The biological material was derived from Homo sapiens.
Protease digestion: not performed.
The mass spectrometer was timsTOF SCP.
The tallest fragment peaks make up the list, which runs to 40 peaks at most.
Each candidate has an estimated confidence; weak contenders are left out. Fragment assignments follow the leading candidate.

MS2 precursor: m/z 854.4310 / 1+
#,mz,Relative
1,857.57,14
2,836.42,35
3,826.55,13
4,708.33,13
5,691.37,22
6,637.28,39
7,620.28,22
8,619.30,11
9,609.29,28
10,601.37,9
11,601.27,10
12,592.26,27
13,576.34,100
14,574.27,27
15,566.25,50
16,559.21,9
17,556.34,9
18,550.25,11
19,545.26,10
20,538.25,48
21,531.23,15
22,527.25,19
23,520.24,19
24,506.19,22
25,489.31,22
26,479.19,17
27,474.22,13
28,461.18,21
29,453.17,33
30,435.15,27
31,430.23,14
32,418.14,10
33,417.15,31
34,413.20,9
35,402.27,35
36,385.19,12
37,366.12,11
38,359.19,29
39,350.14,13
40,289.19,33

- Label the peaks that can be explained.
  289.19 y_3; 359.19 int. SSLA; 366.12 b_3; 402.27 y_4; 435.15 b_4-18; 453.17 b_4; 489.31 y_5; 538.25 a_5; 566.25 b_5; 576.34 y_6; 609.29 a_6; 637.28 b_6; 691.37 y_7; 708.33 b_7; 836.42 p-18

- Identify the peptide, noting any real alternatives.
  YDSSLAAK
Reliability: 99%

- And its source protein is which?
  Peroxisomal acyl-coenzyme A oxidase 3 (ACOX3, O15254), residues 113 to 120.